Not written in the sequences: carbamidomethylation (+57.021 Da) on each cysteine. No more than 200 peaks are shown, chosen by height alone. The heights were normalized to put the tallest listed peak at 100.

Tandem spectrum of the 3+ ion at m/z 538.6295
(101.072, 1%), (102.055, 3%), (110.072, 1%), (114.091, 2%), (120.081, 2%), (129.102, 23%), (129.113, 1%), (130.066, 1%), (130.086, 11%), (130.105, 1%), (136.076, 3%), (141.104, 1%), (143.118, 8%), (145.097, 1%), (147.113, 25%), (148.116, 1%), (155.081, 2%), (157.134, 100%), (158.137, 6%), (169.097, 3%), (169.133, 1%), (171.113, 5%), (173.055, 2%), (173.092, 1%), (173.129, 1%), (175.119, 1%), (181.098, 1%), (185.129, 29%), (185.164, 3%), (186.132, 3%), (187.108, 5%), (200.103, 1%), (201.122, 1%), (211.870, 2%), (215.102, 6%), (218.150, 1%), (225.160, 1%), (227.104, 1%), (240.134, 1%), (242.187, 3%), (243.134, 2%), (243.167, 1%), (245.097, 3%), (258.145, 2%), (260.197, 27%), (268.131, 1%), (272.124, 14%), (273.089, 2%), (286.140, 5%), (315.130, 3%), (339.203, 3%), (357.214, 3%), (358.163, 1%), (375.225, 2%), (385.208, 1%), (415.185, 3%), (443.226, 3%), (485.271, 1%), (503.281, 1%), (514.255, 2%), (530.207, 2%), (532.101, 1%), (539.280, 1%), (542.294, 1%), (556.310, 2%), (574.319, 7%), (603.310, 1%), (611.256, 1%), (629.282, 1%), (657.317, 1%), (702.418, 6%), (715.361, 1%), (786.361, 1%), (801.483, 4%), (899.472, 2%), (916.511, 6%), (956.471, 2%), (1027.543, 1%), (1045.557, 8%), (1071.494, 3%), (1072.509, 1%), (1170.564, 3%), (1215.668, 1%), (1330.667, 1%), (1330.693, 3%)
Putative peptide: AIVDGLEDVKAQDIK (0.99)
Mods: none; Monoisotopic mass: 1612.8672 Da; Precursor error: -0.3 ppm; Share of listed intensity explained: 83%; Protein match: Ribosomal silencing factor RsfS (rsfS, Q0KD63); Precursor neutral mass: 1612.867 Da; Order not shown by the fragments: A1-I2, G5-L6
Fragment annotation:
- 157.134: a2
- 185.129: b2
- 260.197: y2
- 147.113: y1
- 129.102: y1-H2O
- 272.124: internal-VDG
- 130.086: y1-NH3
- 143.118: internal-GL-CO
- 1045.557: y9
- 574.319: y5
- 158.137: a2 M+1
- 215.102: internal-VD
- 916.511: y8
- 702.418: y6
- 187.108: internal-VD-CO
- 286.140: internal-DGL
- 171.113: internal-GL
- 801.483: y7
- 443.226: internal-KAQD
- 415.185: internal-DGLE
- 1330.693: y12
- 357.214: y3-H2O
- 102.055: Imm-E
- 315.130: internal-AQD
- 242.187: y2-H2O
- 186.132: b2 M+1
- 556.310: b11^2
- 375.225: y3
- 173.055: internal-DG
- 243.134: internal-LE
- 899.472: y8-NH3
- 385.208: internal-IVDG
- 101.072: Imm-Q
- 503.281: y4
- 485.271: y4-H2O
- 200.103: internal-AQ
- 148.116: y1 M+1
- 1215.668: y11
- 1027.543: y9-H2O
- 358.163: internal-LED
- 243.167: y2-NH3

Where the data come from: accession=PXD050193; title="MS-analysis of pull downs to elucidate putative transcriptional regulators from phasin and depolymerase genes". Derived from Cupriavidus necator H16. The sample: strain: Re2058/pCB113 (derived from H16); material: promoter pull-down eluate from crude protein extract; medium: mineral salts medium with canola oil and urea; treatment: promoter DNA pull-down. Protein cleavage by trypsin. The instrument used was Q Exactive HF. The peak lists were processed by MaxQuant, which moves fragments of known charge to their 1+ m/z.